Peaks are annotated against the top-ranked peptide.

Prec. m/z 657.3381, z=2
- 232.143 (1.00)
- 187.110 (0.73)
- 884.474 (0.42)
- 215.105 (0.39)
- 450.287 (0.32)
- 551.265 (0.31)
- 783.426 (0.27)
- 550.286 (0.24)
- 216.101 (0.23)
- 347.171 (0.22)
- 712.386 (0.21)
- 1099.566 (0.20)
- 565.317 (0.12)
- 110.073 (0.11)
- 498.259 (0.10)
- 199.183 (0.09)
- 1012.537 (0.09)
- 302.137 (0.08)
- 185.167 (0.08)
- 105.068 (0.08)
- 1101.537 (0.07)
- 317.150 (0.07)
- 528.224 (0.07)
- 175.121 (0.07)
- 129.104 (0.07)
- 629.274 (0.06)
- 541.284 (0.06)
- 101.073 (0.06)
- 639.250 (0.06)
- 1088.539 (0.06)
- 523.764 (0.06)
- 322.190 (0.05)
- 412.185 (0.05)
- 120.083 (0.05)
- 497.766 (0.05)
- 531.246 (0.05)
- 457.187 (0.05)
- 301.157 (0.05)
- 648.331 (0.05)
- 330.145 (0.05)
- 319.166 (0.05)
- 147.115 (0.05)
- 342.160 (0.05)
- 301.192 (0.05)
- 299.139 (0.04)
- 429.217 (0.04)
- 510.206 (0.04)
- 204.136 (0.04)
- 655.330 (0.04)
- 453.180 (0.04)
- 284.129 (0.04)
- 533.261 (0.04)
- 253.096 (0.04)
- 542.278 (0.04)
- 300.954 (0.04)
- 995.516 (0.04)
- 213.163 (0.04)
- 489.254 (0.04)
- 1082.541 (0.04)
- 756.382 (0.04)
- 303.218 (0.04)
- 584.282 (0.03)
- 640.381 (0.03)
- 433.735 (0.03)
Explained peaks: 147.115 [y1] | 303.218 [y2] | 450.287 [y3] | 565.317 [y4] | 712.386 [y5] | 783.426 [y6] | 884.474 [y7] | 1012.537 [y8] | 1099.566 [y9] | 550.286 [y9²⁺] | 215.105 [b2] | 302.137 [b3] | 531.246 [b5] | 584.282 [b10²⁺] | 129.104 [y1-H2O] | 433.735 [y7-H2O²⁺] | 995.516 [y8-NH3] | 497.766 [y8-H2O²⁺] | 498.259 [y8-NH3²⁺] | 1082.541 [y9-NH3] | 541.284 [y9-H2O²⁺] | 284.129 [b3-H2O] | 412.185 [b4-H2O] | 187.110 [a2] | 648.331 [precursor-H2O²⁺] | 216.101 [internal SQ] | 299.139 [internal SQT-H2O] | 301.157 [internal QTA] | 317.150 [internal SQT] | 101.073 [Imm-Q] | 120.083 [Imm-F]
Proposed peptide: DVSQTAFDFRK (0.99)
Formula: C58H88N16O19 | Calculated monoisotopic mass: 1312.6412 Da | Explained intensity: 58% | Taxon: Leuconostoc gelidum | Observed mass: 1312.662 Da

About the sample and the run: Recorded for this sample: material: bacterial cells; medium: meat simulation medium; time: exponential growth phase. The sample was digested using trypsin. Fragmentation: HCD; instrument: Q Exactive HF-X.